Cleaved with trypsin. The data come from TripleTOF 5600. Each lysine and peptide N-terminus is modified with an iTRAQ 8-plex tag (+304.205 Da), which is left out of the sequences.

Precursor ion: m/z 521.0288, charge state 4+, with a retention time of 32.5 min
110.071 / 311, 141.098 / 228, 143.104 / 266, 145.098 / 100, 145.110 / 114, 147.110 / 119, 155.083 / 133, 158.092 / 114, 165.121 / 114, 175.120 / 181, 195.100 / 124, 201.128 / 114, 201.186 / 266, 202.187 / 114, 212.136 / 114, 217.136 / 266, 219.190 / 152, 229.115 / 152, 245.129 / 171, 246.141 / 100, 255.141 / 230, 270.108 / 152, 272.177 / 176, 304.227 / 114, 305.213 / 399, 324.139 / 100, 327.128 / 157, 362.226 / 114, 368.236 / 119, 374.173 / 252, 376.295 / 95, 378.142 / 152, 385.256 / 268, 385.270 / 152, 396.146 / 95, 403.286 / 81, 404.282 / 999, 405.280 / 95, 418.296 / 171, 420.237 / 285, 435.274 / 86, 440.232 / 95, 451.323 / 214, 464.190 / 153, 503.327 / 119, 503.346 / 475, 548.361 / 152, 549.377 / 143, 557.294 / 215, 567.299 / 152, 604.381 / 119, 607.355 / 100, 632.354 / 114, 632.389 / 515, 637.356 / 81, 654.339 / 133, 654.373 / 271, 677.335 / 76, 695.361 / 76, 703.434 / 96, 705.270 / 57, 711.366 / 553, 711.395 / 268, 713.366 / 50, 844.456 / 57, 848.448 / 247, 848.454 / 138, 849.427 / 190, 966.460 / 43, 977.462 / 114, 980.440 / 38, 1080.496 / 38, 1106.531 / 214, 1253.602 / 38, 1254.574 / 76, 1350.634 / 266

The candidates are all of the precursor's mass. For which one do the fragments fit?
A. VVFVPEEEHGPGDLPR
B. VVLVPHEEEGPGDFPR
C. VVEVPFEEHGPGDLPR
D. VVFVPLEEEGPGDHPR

VVEVPFEEHGPGDLPR, listed as C.

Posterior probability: 99%
Peak labels: 175.120 -> y1 | 272.177 -> y2 | 385.256 -> y3 | 557.294 -> y5 | 654.373 -> y6 | 711.366 -> y7 | 848.448 -> y8 | 977.462 -> y9 | 1106.531 -> y10 | 1253.602 -> y11 | 1350.634 -> y12 | 404.282 -> b1 | 503.346 -> b2 | 632.389 -> b3 | 158.092 -> y1-NH3 | 255.141 -> y2-NH3 | 368.236 -> y3-NH3 | 376.295 -> a1 | 604.381 -> a3 | 155.083 -> internal GP | 201.128 -> internal VE-CO | 217.136 -> internal PF-CO | 229.115 -> internal VE | 245.129 -> internal PF | 270.108 -> internal PGD | 327.128 -> internal GPGD | 374.173 -> internal PFE | 378.142 -> internal EEH-H2O | 396.146 -> internal EEH | 110.071 -> H immonium | 305.213 -> cleaved tag | 405.280 -> b1 isotope